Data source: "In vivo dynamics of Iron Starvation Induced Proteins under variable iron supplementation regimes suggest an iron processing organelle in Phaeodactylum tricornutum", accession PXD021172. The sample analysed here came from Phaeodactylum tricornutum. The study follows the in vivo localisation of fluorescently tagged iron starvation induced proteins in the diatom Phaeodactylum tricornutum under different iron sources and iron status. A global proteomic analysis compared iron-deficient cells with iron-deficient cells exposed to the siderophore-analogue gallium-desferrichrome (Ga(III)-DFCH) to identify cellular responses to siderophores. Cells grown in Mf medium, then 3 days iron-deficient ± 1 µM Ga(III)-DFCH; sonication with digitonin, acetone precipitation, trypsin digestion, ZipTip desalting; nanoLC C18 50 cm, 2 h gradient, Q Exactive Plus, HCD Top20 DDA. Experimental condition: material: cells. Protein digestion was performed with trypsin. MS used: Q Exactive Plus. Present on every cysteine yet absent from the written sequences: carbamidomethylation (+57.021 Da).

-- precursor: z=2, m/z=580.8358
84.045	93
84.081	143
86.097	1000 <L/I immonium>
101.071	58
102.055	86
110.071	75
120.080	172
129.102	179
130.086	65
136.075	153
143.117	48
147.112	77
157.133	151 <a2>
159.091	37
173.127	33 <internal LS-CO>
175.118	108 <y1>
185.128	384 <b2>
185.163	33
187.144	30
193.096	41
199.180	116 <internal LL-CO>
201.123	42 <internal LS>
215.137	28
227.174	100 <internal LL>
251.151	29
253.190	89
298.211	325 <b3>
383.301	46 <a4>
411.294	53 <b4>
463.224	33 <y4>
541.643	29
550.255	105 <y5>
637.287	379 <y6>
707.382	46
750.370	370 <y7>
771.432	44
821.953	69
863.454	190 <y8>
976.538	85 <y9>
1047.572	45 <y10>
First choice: IALLLSSSSNR (very strong)
Modifications: none; Elemental formula: C49H89N15O17; Calculated monoisotopic mass: 1159.6561 Da; Precursor error: +0.8 ppm; Cleavages seen: 8 of 10; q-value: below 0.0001; Observed mass: 1159.657 Da; Residues the ladder does not order: S8-N10